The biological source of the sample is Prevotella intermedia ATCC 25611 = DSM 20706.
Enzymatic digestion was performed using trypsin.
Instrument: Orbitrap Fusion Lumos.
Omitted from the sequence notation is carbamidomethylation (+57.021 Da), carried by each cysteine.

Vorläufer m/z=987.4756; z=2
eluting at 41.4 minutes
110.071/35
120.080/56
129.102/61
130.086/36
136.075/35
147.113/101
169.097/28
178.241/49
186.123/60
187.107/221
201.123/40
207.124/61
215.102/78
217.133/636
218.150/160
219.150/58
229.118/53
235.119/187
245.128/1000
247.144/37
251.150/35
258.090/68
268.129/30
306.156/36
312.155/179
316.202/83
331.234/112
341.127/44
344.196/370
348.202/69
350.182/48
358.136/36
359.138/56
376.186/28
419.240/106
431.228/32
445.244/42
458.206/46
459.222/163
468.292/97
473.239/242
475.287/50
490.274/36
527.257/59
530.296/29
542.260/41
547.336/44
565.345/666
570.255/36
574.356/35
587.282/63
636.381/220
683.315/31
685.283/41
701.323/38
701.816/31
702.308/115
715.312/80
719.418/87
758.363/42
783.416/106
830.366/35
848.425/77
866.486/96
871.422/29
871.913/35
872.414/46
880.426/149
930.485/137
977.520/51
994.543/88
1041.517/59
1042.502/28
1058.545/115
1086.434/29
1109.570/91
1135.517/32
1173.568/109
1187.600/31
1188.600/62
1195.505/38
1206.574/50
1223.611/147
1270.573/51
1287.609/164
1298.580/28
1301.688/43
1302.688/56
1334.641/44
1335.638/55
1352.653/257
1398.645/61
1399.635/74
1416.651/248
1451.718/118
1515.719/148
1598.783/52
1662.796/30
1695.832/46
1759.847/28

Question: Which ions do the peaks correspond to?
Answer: 147.113 is y1+ | 218.150 is y2+ | 331.234 is y3+ | 468.292 is y4+ | 565.345 is y5+ | 636.381 is y6+ | 783.416 is y7+ | 930.485 is y8+ | 1058.545 is y9+ | 1173.568 is y10+ | 1287.609 is y11+ | 1416.651 is y12+ | 1515.719 is y13+ | 758.363 is y13++ | 1662.796 is y14+ | 1759.847 is y15+ | 880.426 is y15++ | 215.102 is b2+ | 312.155 is b3+ | 459.222 is b4+ | 129.102 is y1-H2O+ | 130.086 is y1-NH3+ | 201.123 is y2-NH3+ | 719.418 is y7-CH4SO+ | 866.486 is y8-CH4SO+ | 994.543 is y9-CH4SO+ | 1041.517 is y9-NH3+ | 1109.570 is y10-CH4SO+ | 1223.611 is y11-CH4SO+ | 1352.653 is y12-CH4SO+ | 1398.645 is y12-H2O+ | 1399.635 is y12-NH3+ | 1451.718 is y13-CH4SO+ | 1598.783 is y14-CH4SO+ | 848.425 is y15-CH4SO++ | 871.422 is y15-H2O++ | 871.913 is y15-NH3++ | 187.107 is a2+ | 431.228 is a4+ | 306.156 is APH internal | 344.196 is VPF internal | 348.202 is PHI internal | 358.136 is NDQ internal | 376.186 is FVE internal | 419.240 is APHI internal | 473.239 is PFVE internal | 587.282 is PFVEN internal | 702.308 is PFVEND internal | 110.071 is imm(H) | 120.080 is imm(F) | 872.414 is y15-NH3++ isotope

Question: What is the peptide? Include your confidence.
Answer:
1. DVPFVENDQFM[Oxidation]APHIAK, 99%
Probable co-eluting peptide: NVPCTVIEAGPCVVTQVK, charge 2, m/z 986.00; its peaks: 475.287 is y4+ | 574.356 is y5+ | 1187.600 is y11+ | 1298.580 is b12+